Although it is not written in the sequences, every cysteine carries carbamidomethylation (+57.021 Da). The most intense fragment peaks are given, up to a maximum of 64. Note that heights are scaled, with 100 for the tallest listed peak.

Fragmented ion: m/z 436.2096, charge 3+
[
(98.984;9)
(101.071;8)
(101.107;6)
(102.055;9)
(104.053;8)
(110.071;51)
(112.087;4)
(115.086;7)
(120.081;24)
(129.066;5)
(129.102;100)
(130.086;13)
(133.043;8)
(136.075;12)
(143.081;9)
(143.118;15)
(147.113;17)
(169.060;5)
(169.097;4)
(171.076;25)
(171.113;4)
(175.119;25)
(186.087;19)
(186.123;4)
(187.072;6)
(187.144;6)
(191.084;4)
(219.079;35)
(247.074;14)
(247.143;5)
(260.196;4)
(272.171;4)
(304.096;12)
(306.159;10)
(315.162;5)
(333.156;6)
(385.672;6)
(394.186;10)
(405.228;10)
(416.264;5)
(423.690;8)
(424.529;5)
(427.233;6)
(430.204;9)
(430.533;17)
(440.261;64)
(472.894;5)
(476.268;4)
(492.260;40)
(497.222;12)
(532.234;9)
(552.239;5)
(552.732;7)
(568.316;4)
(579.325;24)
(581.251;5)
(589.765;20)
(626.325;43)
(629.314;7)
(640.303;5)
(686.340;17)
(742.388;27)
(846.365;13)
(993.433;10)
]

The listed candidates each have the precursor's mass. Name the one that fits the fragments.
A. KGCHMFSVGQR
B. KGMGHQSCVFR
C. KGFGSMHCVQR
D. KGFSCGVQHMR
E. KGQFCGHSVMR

E, sequence KGQFCGHSVMR.

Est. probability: 99%
Assigned peaks:
- imm(Q), 101.071
- a1, 101.107
- imm(M), 104.053
- imm(H), 110.071
- imm(R-NH3), 112.087
- imm(F), 120.081
- imm(C(cam)), 133.043
- b2-NH3, 169.097
- y1, 175.119
- b2, 186.123
- y2, 306.159
- y5++, 315.162
- int GQF, 333.156
- y3, 405.228
- y7++, 423.690
- precursor-H2O+++, 430.204
- precursor-NH3+++, 430.533
- y4, 492.260
- y8++, 497.222
- y9-H2O++, 552.239
- y9-NH3++, 552.732
- y10-NH3++, 581.251
- y10++, 589.765
- y5, 629.314
- y6, 686.340
- y7, 846.365
- y8, 993.433